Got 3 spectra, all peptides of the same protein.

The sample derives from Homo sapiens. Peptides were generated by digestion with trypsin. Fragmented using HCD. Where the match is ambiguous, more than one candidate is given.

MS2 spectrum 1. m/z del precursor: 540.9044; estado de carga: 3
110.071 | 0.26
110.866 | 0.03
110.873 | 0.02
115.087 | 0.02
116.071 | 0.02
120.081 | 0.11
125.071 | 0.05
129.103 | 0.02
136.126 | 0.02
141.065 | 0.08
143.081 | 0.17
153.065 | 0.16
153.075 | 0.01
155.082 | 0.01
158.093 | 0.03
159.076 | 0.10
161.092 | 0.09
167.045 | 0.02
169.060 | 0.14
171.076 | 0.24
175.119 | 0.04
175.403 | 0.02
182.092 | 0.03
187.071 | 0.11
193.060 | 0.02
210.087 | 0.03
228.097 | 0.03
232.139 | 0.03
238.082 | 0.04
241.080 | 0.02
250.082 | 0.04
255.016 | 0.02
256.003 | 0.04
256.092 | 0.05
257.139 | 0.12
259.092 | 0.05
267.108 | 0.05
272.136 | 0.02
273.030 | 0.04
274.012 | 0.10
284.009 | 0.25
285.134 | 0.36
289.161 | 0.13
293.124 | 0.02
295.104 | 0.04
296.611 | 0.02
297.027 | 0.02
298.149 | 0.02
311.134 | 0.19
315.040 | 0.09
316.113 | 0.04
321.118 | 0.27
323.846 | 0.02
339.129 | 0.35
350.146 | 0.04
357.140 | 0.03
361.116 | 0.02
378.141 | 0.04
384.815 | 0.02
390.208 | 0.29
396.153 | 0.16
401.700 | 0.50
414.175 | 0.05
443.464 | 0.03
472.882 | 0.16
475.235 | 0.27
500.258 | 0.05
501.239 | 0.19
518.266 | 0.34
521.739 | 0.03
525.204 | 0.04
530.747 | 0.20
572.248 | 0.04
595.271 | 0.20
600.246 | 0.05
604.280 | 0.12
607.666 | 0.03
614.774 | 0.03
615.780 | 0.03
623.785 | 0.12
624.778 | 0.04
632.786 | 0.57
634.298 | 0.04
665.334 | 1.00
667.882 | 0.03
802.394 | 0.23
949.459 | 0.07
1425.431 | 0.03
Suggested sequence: [Gln->pyro-Glu]-QGSTGEEFHFQTGGR
Probability: 99%
Marked peaks: immonium H at 110.071; immonium F at 120.081; a2 at 141.065; y1-NH3 at 158.093; internal-TG at 159.076; b2 at 169.060; y1 at 175.119; internal-GE at 187.071; a3 at 228.097; y2 at 232.139; b3-H2O at 238.082; internal-EE-H2O at 241.080; b3 at 256.092; internal-FH-CO at 257.139; internal-EE at 259.092; y3-NH3 at 272.136; internal-FH at 285.134; y3 at 289.161; internal-GEE at 316.113; b4-H2O at 339.129; b4 at 357.140; y4 at 390.208; b5-H2O at 396.153; y7++ at 401.700; internal-EFH at 414.175; y8++ at 475.235; y5-H2O at 500.258; y5-NH3 at 501.239; y5 at 518.266; y9-H2O++ at 530.747; y10-H2O++ at 595.271; y10++ at 604.280; y11-H2O++ at 623.785; y11++ at 632.786; y6 at 665.334; y7 at 802.394; y8 at 949.459

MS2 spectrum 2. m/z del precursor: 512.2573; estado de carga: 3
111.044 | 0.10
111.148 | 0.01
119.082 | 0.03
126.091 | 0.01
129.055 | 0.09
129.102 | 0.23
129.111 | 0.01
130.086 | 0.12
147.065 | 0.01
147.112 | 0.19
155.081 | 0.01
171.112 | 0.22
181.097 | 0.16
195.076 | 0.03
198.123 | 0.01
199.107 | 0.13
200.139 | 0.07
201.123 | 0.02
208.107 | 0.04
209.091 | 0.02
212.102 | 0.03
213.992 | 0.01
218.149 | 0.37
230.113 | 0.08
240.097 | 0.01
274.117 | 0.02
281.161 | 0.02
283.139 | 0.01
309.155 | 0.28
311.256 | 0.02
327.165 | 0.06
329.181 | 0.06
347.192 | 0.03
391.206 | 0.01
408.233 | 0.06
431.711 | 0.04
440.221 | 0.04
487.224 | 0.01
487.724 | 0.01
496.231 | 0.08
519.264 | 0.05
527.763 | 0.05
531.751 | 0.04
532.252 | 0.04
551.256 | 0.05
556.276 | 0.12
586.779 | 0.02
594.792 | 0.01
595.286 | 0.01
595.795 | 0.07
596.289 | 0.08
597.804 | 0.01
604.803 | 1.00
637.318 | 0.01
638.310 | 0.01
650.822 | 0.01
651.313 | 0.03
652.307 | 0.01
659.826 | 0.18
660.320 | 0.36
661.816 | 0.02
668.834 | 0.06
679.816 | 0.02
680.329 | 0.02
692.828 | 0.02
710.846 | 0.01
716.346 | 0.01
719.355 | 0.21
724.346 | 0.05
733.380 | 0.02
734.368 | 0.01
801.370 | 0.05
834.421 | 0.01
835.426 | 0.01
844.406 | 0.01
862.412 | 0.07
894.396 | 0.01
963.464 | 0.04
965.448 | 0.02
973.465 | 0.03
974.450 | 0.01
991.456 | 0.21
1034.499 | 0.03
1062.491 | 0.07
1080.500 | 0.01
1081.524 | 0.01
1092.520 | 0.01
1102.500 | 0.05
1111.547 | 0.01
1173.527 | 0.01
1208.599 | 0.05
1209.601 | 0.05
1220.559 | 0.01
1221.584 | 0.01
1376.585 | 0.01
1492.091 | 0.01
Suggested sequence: PTQPGPRPGGNEEAK
Probability: 99%
Marked peaks: y1-H2O at 129.102; y1-NH3 at 130.086; y1 at 147.112; internal-PG at 155.081; a2 at 171.112; b2-H2O at 181.097; b2 at 199.107; y2-H2O at 200.139; y2-NH3 at 201.123; internal-PGG at 212.102; y2 at 218.149; internal-TQ at 230.113; internal-QPG at 283.139; b3-H2O at 309.155; b3 at 327.165; y3-H2O at 329.181; y3 at 347.192; internal-PGPR at 408.233; y10++ at 527.763; y11++ at 556.276; b12++ at 594.792; y12-H2O++ at 595.795; y12-NH3++ at 596.289; y12++ at 604.803; y13-H2O++ at 659.826; y13-NH3++ at 660.320; y13++ at 668.834; y14-NH3++ at 710.846; y14++ at 719.355; y8 at 801.370; y11 at 1111.547; y12 at 1208.599; y12 13C at 1209.601

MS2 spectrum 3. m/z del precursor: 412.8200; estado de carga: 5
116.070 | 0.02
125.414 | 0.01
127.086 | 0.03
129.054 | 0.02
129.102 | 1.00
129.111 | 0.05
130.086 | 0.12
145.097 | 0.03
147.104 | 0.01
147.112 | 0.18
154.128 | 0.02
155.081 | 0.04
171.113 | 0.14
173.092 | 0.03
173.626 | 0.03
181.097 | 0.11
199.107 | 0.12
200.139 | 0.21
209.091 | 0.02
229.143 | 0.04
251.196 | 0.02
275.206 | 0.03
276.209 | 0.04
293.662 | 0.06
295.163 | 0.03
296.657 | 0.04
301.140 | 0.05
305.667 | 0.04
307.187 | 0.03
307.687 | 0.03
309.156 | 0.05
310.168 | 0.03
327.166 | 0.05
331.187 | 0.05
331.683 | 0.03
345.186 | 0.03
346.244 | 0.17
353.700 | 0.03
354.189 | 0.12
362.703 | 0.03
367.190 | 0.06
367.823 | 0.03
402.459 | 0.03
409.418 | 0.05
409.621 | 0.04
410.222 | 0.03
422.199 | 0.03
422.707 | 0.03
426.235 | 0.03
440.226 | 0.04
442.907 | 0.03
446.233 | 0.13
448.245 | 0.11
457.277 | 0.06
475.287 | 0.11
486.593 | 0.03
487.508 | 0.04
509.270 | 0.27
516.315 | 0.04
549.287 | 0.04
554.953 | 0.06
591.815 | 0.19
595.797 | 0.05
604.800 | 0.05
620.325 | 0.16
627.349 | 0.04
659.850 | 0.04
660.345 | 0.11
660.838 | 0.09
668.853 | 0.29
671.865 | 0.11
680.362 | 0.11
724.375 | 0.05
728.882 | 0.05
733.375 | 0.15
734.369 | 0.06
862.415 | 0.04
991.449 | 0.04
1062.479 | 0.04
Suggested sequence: PTAKPTQPGPRPGGNEEAKK
Probability: 90%
Marked peaks: internal-PG-CO at 127.086; y1-H2O at 129.102; y1-NH3 at 130.086; internal-TA-CO at 145.097; y1 at 147.112; internal-PG at 155.081; a2 at 171.113; internal-TA at 173.092; y3++ at 173.626; b2-H2O at 181.097; b2 at 199.107; internal-AK at 200.139; y4-H2O++ at 229.143; y2 at 275.206; y5-H2O++ at 293.662; internal-PTQ-H2O at 309.156; internal-PTQ at 327.166; y3 at 346.244; b7-H2O++ at 353.700; b7-NH3++ at 354.189; b7++ at 362.703; precursor-NH3^5 at 409.418; precursor-NH3^5 13C at 409.621; y13+++ at 446.233; b14+++ at 448.245; y4-H2O at 457.277; y4 at 475.287; y16+++ at 554.953; y11++ at 591.815; y12++ at 620.325; y13-H2O++ at 659.850; y13-NH3++ at 660.345; y13++ at 668.853; b14++ at 671.865; y14-NH3++ at 724.375; b15++ at 728.882

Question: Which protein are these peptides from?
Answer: Fibroblast growth factor-binding protein 2 (FGFBP2, Q9BYJ0).

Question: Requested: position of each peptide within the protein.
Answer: QGSTGEEFHFQTGGR (26-40), PTAKPTQPGPRPGGNEEAKK (181-200), PTQPGPRPGGNEEAK (185-199).

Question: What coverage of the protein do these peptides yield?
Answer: 35 of 223 residues covered (16%).